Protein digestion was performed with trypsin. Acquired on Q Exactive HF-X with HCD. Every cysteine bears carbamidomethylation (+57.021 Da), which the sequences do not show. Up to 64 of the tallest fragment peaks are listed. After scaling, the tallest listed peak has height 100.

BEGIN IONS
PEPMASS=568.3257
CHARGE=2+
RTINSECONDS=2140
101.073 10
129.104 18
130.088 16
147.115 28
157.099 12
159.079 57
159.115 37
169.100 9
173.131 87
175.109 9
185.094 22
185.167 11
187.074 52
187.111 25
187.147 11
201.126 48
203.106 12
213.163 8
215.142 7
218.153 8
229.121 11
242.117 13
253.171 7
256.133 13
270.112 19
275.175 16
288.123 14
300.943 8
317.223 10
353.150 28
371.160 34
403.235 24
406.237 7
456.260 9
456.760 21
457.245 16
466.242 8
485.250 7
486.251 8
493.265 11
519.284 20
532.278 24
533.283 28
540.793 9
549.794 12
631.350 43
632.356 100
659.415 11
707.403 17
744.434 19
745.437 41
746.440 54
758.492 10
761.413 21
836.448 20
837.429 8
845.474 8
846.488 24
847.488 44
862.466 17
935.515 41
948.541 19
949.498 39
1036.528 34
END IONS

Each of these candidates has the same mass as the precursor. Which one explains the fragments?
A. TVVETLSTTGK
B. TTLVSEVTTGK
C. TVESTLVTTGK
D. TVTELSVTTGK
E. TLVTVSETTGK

A - TVVETLSTTGK. Matched b and y ions: 7 for A, 3 for B, 4 for C, 4 for D and 3 for E.

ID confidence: 90%
Assignments:
y1-H2O	129.10
y1-NH3	130.09
y1	147.12
a2	173.13
y2-NH3	187.11
b2	201.13
y4	406.24
y5	493.27
y7	707.40
y8	836.45
y9	935.52
Likely also present: DATTIVEGAGAK [z=2] - b2 187.07, y2 218.15, y3 275.18, b3 288.12, y5 403.24, y6 532.28, y7 631.35, y8 744.43